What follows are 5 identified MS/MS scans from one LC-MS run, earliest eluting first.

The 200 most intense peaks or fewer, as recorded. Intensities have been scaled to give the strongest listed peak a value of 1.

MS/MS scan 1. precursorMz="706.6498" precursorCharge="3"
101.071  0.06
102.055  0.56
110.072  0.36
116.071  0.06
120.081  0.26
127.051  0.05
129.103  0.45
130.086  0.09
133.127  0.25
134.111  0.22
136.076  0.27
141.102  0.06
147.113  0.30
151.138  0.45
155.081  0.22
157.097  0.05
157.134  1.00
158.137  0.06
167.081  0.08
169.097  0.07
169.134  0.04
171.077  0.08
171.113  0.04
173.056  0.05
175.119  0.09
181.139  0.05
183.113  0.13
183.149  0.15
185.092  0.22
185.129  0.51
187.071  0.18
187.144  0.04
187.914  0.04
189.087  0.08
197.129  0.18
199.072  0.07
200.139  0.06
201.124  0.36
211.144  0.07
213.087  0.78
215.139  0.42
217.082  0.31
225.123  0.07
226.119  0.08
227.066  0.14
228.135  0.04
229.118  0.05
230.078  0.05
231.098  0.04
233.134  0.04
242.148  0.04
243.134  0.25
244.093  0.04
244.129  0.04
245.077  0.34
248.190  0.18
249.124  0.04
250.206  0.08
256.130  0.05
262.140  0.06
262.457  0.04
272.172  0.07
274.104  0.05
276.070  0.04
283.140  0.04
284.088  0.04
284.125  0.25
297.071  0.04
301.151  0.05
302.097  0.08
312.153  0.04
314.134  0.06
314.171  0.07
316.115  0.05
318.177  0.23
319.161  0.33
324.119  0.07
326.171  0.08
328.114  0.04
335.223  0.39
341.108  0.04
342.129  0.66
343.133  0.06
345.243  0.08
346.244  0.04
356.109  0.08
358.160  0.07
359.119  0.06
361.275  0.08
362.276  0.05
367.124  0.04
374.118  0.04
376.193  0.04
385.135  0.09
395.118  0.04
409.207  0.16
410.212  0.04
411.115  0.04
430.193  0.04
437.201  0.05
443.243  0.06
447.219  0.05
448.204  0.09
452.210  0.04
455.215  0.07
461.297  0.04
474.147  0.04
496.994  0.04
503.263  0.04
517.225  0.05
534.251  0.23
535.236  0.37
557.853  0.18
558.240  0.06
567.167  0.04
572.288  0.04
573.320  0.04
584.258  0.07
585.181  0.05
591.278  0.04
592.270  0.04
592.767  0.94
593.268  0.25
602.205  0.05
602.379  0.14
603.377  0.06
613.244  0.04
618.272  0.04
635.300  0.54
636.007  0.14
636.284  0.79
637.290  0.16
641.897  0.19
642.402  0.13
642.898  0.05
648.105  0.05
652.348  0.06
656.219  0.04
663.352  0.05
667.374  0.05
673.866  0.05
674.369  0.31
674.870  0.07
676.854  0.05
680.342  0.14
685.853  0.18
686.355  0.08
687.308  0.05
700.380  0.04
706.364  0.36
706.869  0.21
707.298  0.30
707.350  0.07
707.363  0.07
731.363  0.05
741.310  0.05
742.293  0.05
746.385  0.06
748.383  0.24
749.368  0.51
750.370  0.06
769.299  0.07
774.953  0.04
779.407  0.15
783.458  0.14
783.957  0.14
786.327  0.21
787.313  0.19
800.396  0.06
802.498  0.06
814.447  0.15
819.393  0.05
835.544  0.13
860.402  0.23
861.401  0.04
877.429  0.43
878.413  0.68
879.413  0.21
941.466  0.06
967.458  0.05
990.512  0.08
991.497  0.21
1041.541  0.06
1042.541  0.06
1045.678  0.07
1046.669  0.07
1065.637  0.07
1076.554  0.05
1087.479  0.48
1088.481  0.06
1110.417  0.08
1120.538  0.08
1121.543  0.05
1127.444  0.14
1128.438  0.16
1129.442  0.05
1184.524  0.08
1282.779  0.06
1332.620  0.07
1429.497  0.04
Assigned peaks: y1 +K = 147.113; y2 +N[Deamidated] = 262.140; y3 +G = 319.161; y4 +E = 448.204; y5 +S = 535.236; y6 +T = 636.284; y7 +I = 749.368; y8 +E = 878.413; y9 +I = 991.497; y10 +E = 1120.538; y12 +PD = 1332.620; b2 +AI = 185.129; b3 +E = 314.171; b5 +DE = 558.240; b8 +GGN = 786.327; b11 +PDE = 1127.444; y1-H2O = 129.103; y1-NH3 = 130.086; y2-H2O = 244.129; y3-H2O = 301.151; y4-H2O = 430.193; y5-H2O = 517.225; y6-H2O = 618.272; y7-H2O = 731.363; y8-H2O = 860.402; b8-NH3 = 769.299; b11-NH3 = 1110.417; a2 = 157.134; internal EGG = 244.093; internal SEG = 274.104; internal DEG-H2O = 284.088; internal DEG = 302.097; internal PDE-H2O = 324.119; internal PDE = 342.129; internal EDE-H2O = 356.109; internal IED = 358.160; internal DEGG = 359.119; internal EDE = 374.118; internal PDEI = 455.215; internal PDEIE = 584.258; imm. E = 102.055; a2 isotope = 158.137; internal PDE isotope = 343.133; y6 isotope = 637.290; y7 isotope = 750.370; y8-H2O isotope = 861.401; y8 isotope = 879.413; y10 isotope = 1121.543; b11 isotope = 1128.438; b11 2nd isotope = 1129.442
Best hit: AIEDEGGNPDEIEITSEGN[Deamidated]K, probability 99%

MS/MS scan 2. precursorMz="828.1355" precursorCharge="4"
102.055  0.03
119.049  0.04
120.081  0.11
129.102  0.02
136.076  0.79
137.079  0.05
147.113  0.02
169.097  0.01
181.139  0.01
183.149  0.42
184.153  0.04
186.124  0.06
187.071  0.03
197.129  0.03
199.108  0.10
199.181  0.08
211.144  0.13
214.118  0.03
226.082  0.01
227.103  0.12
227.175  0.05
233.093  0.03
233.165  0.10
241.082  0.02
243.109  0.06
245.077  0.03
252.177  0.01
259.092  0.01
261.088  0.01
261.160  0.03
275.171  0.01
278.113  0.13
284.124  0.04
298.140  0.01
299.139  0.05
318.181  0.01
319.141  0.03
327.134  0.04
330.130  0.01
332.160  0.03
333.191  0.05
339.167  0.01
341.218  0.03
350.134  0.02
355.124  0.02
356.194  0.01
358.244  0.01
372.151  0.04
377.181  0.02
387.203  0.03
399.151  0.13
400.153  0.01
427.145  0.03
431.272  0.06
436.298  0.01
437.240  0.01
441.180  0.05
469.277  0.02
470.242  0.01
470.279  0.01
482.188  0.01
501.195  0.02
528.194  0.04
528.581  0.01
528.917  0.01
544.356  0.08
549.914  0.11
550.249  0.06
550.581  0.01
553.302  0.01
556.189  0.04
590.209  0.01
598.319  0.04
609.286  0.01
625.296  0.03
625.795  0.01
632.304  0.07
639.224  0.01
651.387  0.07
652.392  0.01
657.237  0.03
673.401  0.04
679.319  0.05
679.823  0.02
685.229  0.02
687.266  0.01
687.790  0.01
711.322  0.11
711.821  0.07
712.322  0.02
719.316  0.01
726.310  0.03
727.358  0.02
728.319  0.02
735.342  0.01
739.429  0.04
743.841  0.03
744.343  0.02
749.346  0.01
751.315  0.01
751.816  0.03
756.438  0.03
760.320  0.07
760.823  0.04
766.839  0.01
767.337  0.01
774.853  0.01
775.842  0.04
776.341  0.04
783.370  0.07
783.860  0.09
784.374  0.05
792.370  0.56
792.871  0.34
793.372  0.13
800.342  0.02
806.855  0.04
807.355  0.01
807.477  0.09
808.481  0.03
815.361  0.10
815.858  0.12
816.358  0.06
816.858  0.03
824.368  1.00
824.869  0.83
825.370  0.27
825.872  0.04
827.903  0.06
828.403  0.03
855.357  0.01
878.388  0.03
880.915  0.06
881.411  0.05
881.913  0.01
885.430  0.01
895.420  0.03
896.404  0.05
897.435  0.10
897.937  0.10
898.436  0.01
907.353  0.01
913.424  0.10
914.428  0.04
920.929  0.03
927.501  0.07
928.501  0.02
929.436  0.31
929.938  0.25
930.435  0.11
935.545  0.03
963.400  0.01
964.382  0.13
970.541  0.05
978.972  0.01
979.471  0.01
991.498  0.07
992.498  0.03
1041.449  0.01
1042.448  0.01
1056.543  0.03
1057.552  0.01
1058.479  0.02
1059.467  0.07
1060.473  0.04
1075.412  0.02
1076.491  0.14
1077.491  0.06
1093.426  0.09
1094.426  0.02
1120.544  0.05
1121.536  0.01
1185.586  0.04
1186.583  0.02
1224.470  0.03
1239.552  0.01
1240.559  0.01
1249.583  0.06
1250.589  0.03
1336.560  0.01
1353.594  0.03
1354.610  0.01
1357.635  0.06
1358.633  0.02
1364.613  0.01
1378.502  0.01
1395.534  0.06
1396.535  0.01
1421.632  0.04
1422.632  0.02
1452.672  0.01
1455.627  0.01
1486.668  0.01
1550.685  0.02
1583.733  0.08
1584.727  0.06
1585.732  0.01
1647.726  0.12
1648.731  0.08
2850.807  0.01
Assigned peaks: y1 +K = 147.113; y2 +Q = 275.171; y3 +R = 431.272; y4 +L = 544.356; y5 +E = 673.401; y8 +GNM[Oxidation] = 991.498; y9 +E = 1120.544; y10 +E = 1249.583; y10++ = 625.296; y11 +D = 1364.613; y12 +G = 1421.632; y12++ = 711.322; y13 +E = 1550.685; y13++ = 775.842; y14 +P = 1647.726; y14++ = 824.368; y14+++ = 549.914; y15++ +I = 880.915; y16++ +P = 929.436; y17++ +V = 978.972; b2 +LL = 227.175; b3 +N = 341.218; b4 +Q = 469.277; b5 +E = 598.319; b6 +E = 727.358; b8 +GE = 913.424; b9 +Y = 1076.491; b10 +Y = 1239.552; b11 +N = 1353.594; b12 +V = 1452.672; y1-H2O = 129.102; y6-CH4SO = 756.438; y8-CH4SO = 927.501; y9-CH4SO = 1056.543; y10-CH4SO = 1185.586; y12-CH4SO = 1357.635; y12-CH4SO++ = 679.319; y13-CH4SO = 1486.668; y13-CH4SO++ = 743.841; y13-H2O++ = 766.839; y14-CH4SO = 1583.733; y14-CH4SO++ = 792.370; y14-H2O++ = 815.361; y14-NH3++ = 815.858; y16-CH4SO++ = 897.435; y16-NH3++ = 920.929; b8-H2O = 895.420; b8-NH3 = 896.404; b9-H2O = 1058.479; b9-NH3 = 1059.467; b11-NH3 = 1336.560; a2 = 199.181; a8 = 885.430; internal PI-CO = 183.149; internal NV-CO = 186.124; internal EG = 187.071; internal VP = 197.129; internal PE-CO = 199.108; internal PI = 211.144; internal NV = 214.118; internal PE = 227.103; internal EE-H2O = 241.082; internal NQ = 243.109; internal DE = 245.077; internal EE = 259.092; internal YN = 278.113; internal PEG = 284.124; internal YY-CO = 299.139; internal YY = 327.134; internal GEY = 350.134; internal LNQ = 356.194; internal NQE = 372.151; internal YNV = 377.181; internal PEGD = 399.151; internal PIPE = 437.240; internal YYN = 441.180; internal NQEE = 501.195; internal PEGDE = 528.194; internal PIPEGD = 609.286; internal PEGDEE = 657.237; imm. E = 102.055; imm. Y = 136.076; imm. Y isotope = 137.079; internal PI-CO isotope = 184.153; internal PEGD isotope = 400.153; y14+++ isotope = 550.249; y14+++ 2nd isotope = 550.581; y10++ isotope = 625.795; y12-CH4SO++ isotope = 679.823; y12++ isotope = 711.821; y12++ 2nd isotope = 712.322; y13-CH4SO++ isotope = 744.343; y13-H2O++ isotope = 767.337; y13++ isotope = 776.341; y14-CH4SO++ isotope = 792.871; y14-CH4SO++ 2nd isotope = 793.372; y14-NH3++ isotope = 816.358; y14-NH3++ 2nd isotope = 816.858; y14++ isotope = 824.869; y14++ 2nd isotope = 825.370; y14++ 3rd isotope = 825.872; y15++ isotope = 881.411; y15++ 2nd isotope = 881.913; y16-CH4SO++ isotope = 897.937; y16-CH4SO++ 2nd isotope = 898.436; b8 isotope = 914.428; y8-CH4SO isotope = 928.501; y16++ isotope = 929.938; y16++ 2nd isotope = 930.435; y17++ isotope = 979.471; y8 isotope = 992.498; y9-CH4SO isotope = 1057.552; b9-NH3 isotope = 1060.473; b9 isotope = 1077.491; y10-CH4SO isotope = 1186.583; b10 isotope = 1240.559; y10 isotope = 1250.589; y12-CH4SO isotope = 1358.633; y12 isotope = 1422.632; y14-CH4SO isotope = 1584.727; y14-CH4SO 2nd isotope = 1585.732; y14 isotope = 1648.731
Best hit: LLNQEEGEYYNVPIPEGDEEGNM[Oxidation]ELRQK, probability 99%

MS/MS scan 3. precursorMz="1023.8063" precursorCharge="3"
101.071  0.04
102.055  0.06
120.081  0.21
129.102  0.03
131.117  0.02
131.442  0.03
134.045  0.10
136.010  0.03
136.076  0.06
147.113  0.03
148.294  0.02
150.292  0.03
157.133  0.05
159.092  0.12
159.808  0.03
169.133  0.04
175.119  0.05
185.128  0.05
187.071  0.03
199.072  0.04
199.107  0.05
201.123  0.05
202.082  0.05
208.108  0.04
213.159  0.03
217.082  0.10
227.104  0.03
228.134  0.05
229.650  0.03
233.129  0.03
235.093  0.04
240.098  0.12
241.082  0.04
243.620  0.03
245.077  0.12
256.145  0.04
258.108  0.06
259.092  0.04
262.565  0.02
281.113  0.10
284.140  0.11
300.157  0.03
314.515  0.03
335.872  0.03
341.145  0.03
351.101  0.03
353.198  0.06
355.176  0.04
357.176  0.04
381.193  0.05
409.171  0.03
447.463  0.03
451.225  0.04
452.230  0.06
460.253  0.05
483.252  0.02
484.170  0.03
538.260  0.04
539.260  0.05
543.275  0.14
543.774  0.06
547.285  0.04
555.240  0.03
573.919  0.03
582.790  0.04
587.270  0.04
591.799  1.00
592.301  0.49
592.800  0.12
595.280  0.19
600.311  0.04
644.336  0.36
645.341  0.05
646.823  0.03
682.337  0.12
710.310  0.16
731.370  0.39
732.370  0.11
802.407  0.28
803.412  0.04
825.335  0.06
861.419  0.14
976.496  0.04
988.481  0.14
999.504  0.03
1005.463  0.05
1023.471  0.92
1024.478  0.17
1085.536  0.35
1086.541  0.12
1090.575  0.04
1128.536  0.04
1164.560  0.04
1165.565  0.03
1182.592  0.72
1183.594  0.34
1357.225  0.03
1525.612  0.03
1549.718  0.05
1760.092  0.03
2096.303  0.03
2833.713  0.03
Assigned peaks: y1 +R = 175.119; y4 +PTS = 460.253; y5 +S = 547.285; y6 +P = 644.336; y7 +S = 731.370; y8 +A = 802.407; y9 +W = 988.481; y10 +P = 1085.536; y10++ = 543.275; y11 +P = 1182.592; y11++ = 591.799; b2 +LA = 185.128; b10 = 999.504; b11 +E = 1128.536; y11-H2O++ = 582.790; y12-H2O++ = 646.823; b7-H2O = 682.337; a2 = 157.133; precursor+++ = 1023.471; internal GE = 187.071; internal PT = 199.107; internal ED-CO = 217.082; internal EQ-H2O = 240.098; internal EE-H2O = 241.082; internal ED = 245.077; internal PW-CO = 256.145; internal EQ = 258.108; internal EE = 259.092; internal PW = 284.140; internal ALD = 300.157; internal PWA = 355.176; internal ALDG = 357.176; internal PPW = 381.193; internal PPWA = 452.230; internal PPWAS = 539.260; imm. Q = 101.071; imm. E = 102.055; imm. W = 159.092; y10++ isotope = 543.774; y11++ isotope = 592.301; y11++ 2nd isotope = 592.800; y6 isotope = 645.341; y7 isotope = 732.370; y8 isotope = 803.412; y10 isotope = 1086.541; y11 isotope = 1183.594
Best hit: LALDGETLGEEEQEDEQPPWASPSPTSR picked at isotope +1, probability 90%

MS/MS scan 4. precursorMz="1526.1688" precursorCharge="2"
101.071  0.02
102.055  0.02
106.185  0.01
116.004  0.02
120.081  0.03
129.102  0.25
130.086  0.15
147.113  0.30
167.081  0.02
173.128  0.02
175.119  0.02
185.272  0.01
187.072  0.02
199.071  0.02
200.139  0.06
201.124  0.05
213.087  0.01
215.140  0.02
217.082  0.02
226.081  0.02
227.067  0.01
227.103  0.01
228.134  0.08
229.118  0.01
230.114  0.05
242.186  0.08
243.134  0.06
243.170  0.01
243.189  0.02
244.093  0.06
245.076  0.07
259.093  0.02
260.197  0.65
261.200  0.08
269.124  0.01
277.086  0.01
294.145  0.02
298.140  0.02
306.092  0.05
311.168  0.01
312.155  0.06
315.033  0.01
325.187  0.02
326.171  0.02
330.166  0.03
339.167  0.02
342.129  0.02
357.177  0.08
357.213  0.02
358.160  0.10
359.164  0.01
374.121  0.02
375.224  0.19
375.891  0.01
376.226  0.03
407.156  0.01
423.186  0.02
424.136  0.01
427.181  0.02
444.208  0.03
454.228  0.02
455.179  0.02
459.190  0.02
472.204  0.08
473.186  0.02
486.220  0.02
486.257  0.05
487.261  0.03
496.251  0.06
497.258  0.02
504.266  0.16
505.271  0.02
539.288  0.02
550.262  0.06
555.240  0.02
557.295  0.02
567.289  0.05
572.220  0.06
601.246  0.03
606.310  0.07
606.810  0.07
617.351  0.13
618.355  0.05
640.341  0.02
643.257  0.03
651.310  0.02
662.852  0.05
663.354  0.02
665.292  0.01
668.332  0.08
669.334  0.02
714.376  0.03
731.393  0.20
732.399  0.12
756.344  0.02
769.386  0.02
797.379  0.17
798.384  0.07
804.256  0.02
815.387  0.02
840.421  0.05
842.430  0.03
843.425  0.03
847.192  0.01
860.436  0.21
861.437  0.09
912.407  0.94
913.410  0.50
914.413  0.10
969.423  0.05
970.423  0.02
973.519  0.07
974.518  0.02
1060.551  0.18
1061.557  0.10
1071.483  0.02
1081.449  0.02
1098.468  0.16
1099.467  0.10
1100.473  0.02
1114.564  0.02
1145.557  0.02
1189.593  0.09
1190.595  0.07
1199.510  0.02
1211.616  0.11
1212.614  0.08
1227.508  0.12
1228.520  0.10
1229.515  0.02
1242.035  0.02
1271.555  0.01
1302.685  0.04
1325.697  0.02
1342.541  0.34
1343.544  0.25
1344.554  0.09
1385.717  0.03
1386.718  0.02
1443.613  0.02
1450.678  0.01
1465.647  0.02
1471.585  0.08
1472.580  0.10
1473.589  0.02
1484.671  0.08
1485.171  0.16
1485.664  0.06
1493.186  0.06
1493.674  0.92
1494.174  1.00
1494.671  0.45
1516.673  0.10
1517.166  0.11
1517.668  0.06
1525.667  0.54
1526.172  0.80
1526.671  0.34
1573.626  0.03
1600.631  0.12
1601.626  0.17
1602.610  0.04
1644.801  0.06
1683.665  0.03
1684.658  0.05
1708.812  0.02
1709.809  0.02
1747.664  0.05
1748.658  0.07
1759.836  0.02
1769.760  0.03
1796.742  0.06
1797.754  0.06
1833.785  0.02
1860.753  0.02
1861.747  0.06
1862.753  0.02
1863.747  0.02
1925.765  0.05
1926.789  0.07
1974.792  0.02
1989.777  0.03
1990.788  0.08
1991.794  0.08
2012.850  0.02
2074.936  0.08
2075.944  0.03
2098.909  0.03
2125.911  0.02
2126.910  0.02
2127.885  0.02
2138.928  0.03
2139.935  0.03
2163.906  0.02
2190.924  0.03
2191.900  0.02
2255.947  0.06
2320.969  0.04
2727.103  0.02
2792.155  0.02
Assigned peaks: y1 +K = 147.113; y2 +L = 260.197; y3 +D = 375.224; y4 +E = 504.266; y5 +L = 617.351; y6 +N = 731.393; y7 +E = 860.436; y8 +I = 973.519; y9 +S = 1060.551; y10 +E = 1189.593; y11 +I = 1302.685; b2 +Q[Deamidated]V = 229.118; b3 +E = 358.160; b7 = 815.387; b19 = 2191.900; b20 +E = 2320.969; b24 = 2792.155; y1-H2O = 129.102; y1-NH3 = 130.086; y2-H2O = 242.186; y2-NH3 = 243.170; y3-H2O = 357.213; y4-H2O = 486.257; y7-H2O = 842.430; b4-H2O = 496.251; b5-H2O = 567.289; b6-H2O = 668.332; b7-H2O = 797.379; b8-H2O = 912.407; b9-H2O = 969.423; b10-H2O = 1098.468; b11-H2O = 1227.508; b12-H2O = 1342.541; b13-H2O = 1471.585; b14-H2O = 1600.631; b17-NH3 = 1974.792; a1 = 102.055; a2 = 201.124; a3 = 330.166; precursor++ = 1526.172; internal GE = 187.072; internal ES-H2O = 199.071; internal NL-CO = 200.139; internal IE-CO = 215.140; internal ES = 217.082; internal EN-H2O = 226.081; internal ED-H2O = 227.067; internal NL = 228.134; internal IE = 243.134; internal EN = 244.093; internal ED = 245.076; internal EE = 259.093; internal IEN-H2O = 339.167; internal IEN = 357.177; internal EED = 374.121; internal SIEN = 444.208; internal NLED = 472.204; internal ENLE = 486.220; y2-H2O isotope = 243.189; y2 isotope = 261.200; b3 isotope = 359.164; y3 isotope = 376.226; y4-H2O isotope = 487.261; b4-H2O isotope = 497.258; y4 isotope = 505.271; y5 isotope = 618.355; b6-H2O isotope = 669.334; y6 isotope = 732.399; b7-H2O isotope = 798.384; y7-H2O isotope = 843.425; y7 isotope = 861.437; b8-H2O isotope = 913.410; b8-H2O 2nd isotope = 914.413; b9-H2O isotope = 970.423; y8 isotope = 974.518; y9 isotope = 1061.557; b10-H2O isotope = 1099.467; b10-H2O 2nd isotope = 1100.473; y10 isotope = 1190.595; b11-H2O isotope = 1228.520; b11-H2O 2nd isotope = 1229.515; b12-H2O isotope = 1343.544; b12-H2O 2nd isotope = 1344.554; b13-H2O isotope = 1472.580; b13-H2O 2nd isotope = 1473.589; precursor++ isotope = 1526.671; b14-H2O isotope = 1601.626
Best hit: Q[Deamidated]VERATEDGEEDEEMIESIENLEDLK, probability 90%

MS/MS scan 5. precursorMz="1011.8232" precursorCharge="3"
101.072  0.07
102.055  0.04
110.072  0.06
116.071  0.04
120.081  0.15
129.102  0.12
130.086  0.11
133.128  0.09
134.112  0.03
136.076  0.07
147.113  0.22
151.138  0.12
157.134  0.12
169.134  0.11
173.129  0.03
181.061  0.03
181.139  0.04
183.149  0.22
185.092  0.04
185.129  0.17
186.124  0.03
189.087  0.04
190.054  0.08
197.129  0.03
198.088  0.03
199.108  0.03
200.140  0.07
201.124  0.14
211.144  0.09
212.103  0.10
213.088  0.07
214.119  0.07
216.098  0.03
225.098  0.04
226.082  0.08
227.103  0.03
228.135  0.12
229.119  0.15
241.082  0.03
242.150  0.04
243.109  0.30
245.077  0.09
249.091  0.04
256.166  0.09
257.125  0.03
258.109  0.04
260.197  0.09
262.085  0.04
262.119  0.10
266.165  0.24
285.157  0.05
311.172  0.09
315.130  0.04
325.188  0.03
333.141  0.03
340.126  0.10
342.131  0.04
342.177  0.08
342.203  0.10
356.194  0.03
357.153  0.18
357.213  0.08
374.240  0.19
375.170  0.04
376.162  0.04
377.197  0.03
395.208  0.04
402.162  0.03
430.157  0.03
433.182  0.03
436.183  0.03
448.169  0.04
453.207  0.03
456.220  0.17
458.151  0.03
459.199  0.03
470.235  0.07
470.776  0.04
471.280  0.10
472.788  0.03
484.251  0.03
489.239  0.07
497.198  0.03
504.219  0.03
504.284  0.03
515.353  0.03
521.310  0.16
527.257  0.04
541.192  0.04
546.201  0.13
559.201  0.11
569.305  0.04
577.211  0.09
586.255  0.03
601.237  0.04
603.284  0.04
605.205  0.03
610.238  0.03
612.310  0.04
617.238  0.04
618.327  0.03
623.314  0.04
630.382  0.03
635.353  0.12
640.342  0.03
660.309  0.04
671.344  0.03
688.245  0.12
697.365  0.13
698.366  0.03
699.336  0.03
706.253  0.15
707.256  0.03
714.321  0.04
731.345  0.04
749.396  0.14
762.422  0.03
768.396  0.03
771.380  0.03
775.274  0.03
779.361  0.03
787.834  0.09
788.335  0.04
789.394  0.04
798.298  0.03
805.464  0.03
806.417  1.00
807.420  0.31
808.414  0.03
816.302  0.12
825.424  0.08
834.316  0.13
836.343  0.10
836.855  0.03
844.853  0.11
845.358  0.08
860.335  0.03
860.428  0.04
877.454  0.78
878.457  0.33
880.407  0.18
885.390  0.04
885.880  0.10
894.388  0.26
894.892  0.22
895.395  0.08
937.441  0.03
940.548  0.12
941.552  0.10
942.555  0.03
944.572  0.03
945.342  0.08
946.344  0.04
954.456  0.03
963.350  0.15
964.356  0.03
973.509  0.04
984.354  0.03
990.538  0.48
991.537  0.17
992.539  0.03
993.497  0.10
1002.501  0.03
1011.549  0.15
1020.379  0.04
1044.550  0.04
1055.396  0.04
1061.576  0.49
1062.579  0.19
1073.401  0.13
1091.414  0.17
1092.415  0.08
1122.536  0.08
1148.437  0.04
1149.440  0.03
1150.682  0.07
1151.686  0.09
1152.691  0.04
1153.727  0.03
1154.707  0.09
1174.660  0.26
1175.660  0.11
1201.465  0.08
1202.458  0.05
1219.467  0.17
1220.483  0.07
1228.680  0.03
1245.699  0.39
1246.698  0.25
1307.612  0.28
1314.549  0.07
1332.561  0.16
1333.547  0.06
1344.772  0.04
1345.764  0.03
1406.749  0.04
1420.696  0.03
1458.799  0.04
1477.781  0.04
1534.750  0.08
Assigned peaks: y1 +K = 147.113; y2 +L = 260.197; y3 +N = 374.240; y4 +F = 521.310; y5 +N = 635.353; y6 +N = 749.396; y7 +G = 806.417; y8 +A = 877.454; y9 +I = 990.538; y10 +A = 1061.576; y11 +L = 1174.660; y12 +A = 1245.699; y13 +V = 1344.772; y14 +N = 1458.799; b2 +TS = 189.087; b4 +GS = 333.141; b5 +D = 448.169; b6 +E = 577.211; b7 +E = 706.253; b8 +Q = 834.316; b9 +E = 963.350; b10 +G = 1020.379; b11 +A = 1091.414; b12 +G = 1148.437; b13 +A = 1219.467; b14 +I = 1332.561; y1-H2O = 129.102; y1-NH3 = 130.086; y3-NH3 = 357.213; y4-NH3 = 504.284; y5-NH3 = 618.327; y7-NH3 = 789.394; y8-NH3 = 860.428; y9-NH3 = 973.509; y10-NH3 = 1044.550; y12-NH3 = 1228.680; b4-H2O = 315.130; b5-H2O = 430.157; b6-H2O = 559.201; b7-H2O = 688.245; b8-H2O = 816.302; b9-H2O = 945.342; b11-H2O = 1073.401; b13-H2O = 1201.465; b14-H2O = 1314.549; internal AI-CO = 157.134; internal AI = 185.129; internal NV-CO = 186.124; internal IN-CO = 200.140; internal NV = 214.119; internal IN = 228.135; internal GAI = 242.150; internal NQ = 243.109; internal DE = 245.077; internal ALA = 256.166; internal GAGA = 257.125; internal EQ = 258.109; internal NF = 262.119; internal NVA = 285.157; internal QNV = 342.177; internal INQ = 356.194; internal NQN = 357.153; internal NNF = 376.162; internal GNNF = 433.182; internal NQNV = 456.220; internal INQN = 470.235; imm. Q = 101.072; imm. E = 102.055; imm. F = 120.081; b7 isotope = 707.256; y7 isotope = 807.420; y8 isotope = 878.457; b9-H2O isotope = 946.344; b9 isotope = 964.356; y9 isotope = 991.537; y9 2nd isotope = 992.539; y10 isotope = 1062.579; b11 isotope = 1092.415; b12 isotope = 1149.440; y11 isotope = 1175.660; b13-H2O isotope = 1202.458; y12 isotope = 1246.698; y13 isotope = 1345.764
Best hit: TSGSDEEQEGAGAINQNVALAIAGNNFNLK picked at isotope +1, probability 90%

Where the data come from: The sample under study is from Homo sapiens. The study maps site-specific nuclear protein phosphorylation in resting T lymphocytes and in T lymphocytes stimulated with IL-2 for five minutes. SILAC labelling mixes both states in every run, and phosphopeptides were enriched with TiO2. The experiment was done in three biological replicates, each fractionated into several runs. Experimental condition: material: T lymphocyte nuclei; extract: TiO2 phosphopeptide enrichment; silac mix: resting vs IL-2 stimulated 5 min. Cleaved with trypsin. Acquired with HCD fragmentation.